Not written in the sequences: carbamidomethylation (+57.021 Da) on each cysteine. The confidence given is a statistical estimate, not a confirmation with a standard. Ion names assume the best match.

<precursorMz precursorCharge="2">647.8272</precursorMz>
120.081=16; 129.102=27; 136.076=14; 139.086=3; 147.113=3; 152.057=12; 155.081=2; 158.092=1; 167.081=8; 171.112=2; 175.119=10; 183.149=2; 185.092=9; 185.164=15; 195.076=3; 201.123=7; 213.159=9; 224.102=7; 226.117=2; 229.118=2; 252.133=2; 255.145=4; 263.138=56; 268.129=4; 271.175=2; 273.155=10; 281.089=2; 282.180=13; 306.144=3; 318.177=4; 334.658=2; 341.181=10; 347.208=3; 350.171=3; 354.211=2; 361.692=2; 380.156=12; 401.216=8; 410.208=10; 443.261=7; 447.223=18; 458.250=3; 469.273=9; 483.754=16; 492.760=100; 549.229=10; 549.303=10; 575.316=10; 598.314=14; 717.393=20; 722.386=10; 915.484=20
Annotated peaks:
- 263.138: y2 +PF
- 350.171: y3 +S
- 447.223: y4 +P
- 575.316: y5 +K
- 717.393: y7 +AA
- 915.484: y9 +PT
- 458.250: y9^2
- 213.159: b2 +VL
- 380.156: b3 +S[Phospho]
- 492.760: y10-H3PO4^2
- 549.303: y11-H3PO4^2
- 282.180: b3-H3PO4
- 185.164: a2
- 167.081: int(PS-H2O)
- 185.092: int(PS)
- 271.175: int(AAK)
- 281.089: int(LS[Phospho])
- 341.181: int(PTAA)
- 469.273: int(PTAAK)
- 120.081: F immonium
Candidates, best first:
* VLS[Phospho]PTAAKPSPF (99%)
PTMs: phosphorylation on S3
Chemical formula: C57H92N13O19P
Precursor mass error: +2.2 ppm
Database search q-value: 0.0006
Protein: Serine/threonine-protein phosphatase 1 regulatory subunit 10 (PPP1R10, Q96QC0)
Location: 311-322
Organism: Homo sapiens
Measured neutral mass: 1293.640 Da

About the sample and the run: Derived from Homo sapiens. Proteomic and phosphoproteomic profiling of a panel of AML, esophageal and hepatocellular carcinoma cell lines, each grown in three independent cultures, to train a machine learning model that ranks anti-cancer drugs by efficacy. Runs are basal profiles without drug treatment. Recorded for this sample: material: cancer cell line. Digestion protease: trypsin. Acquisition was done on Q Exactive Plus.